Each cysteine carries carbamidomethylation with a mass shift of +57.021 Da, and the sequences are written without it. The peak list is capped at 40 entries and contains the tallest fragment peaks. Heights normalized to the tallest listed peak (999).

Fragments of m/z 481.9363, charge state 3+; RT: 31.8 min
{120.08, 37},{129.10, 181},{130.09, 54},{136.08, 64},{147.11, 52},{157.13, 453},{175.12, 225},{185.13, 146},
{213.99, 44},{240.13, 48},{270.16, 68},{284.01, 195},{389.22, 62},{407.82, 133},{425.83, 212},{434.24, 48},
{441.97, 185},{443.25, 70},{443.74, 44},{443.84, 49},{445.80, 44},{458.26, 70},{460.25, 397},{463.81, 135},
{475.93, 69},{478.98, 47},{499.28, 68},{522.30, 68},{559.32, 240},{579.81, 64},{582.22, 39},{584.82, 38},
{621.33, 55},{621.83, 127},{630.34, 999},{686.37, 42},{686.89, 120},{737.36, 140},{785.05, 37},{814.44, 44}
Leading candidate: ALTDREKAVAVDR
Probability correct: 99%
Modifications: none; Mass error: +2.0 ppm; Explained intensity: 62%; From protein: Guanylate-binding protein 6 (GBP6, Q6ZN66); Order not fixed by the main ion series: R5-K7, V11-D12
Fragment matches: 630.34 y11(2+); 157.13 a2; 460.25 y4; 559.32 y5; 175.12 y1; 185.13 b2; 621.83 y11-NH3(2+); 686.89 y12(2+); 443.25 b8(2+); 458.26 y12(3+); 475.93 precursor-H2O(3+); 522.30 y9(2+); 579.81 y10(2+); 389.22 y3; 621.33 y11-H2O(2+); 434.24 b8-H2O(2+); 814.44 b7

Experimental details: The sample was prepared from Homo sapiens. The sample was digested using trypsin. The data were collected using HCD fragmentation.